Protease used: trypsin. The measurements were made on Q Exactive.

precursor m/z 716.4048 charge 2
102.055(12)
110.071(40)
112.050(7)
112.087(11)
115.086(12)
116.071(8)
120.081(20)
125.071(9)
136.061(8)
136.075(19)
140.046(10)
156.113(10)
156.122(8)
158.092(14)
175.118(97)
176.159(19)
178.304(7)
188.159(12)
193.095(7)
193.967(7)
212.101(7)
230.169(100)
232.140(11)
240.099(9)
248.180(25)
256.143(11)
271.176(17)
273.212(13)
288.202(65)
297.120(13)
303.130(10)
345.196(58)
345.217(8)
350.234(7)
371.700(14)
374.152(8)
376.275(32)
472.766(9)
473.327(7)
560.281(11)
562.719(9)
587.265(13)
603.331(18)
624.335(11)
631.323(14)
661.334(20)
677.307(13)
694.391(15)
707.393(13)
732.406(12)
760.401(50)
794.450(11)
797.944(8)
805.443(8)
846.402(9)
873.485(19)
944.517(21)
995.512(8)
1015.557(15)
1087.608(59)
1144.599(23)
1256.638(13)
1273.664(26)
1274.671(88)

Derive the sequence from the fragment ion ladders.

Precursor m/z 716.4048 at 2+ works out to 1430.795 Da neutral mass.

For the y series, read from the C-terminus and start from water plus a proton (19.018):
y1 175.118: +156.100 = R
y2 288.202: +113.084 = L/I
y? 1087.608: +799.406 = a gap of unknown composition
The last y ion falls 344.19 short of MH+, which corresponds to D with the terminal +229.16

b series from the N-terminal end, starting value H+ (1.007):
b1 345.196: +344.189 = D with the terminal +229.16
b? 560.281: +215.085 = possibly N + T, or Q + S (order not shown)
b? 661.334: +101.053 = T
b? 760.401: +99.067 = V
b? 873.485: +113.084 = L/I
b? 944.517: +71.032 = A
b? 1015.557: +71.040 = A
b? 1144.599: +129.042 = E
Beyond the last b ion, up to the whole peptide (MH+, less water): 269.19 = possibly L/I + R (order not shown)

That gives [TMT6plex]-D<gap 215.085>TVLAAELR; these steps do not settle the rest. Leu and Ile weigh the same, so both are written L.

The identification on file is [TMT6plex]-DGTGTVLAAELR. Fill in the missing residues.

- GTG: calculated 215.091, observed 215.085
The whole peptide comes to 1430.793 Da, against 1430.795 measured.

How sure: very strong, 99%
Interpreted peaks: immonium E at 102.055, immonium R-NH3 at 112.087, y1-NH3 at 158.092, y1 at 175.118, intact tag at 230.169, y2-NH3 at 271.176, y2 at 288.202, b1 at 345.196, b4 at 560.281, b5 at 661.334, prec-H2O 2+ at 707.393, a6 at 732.406, b6 at 760.401, b7 at 873.485, b8 at 944.517, b9 at 1015.557, y11 at 1087.608, b10 at 1144.599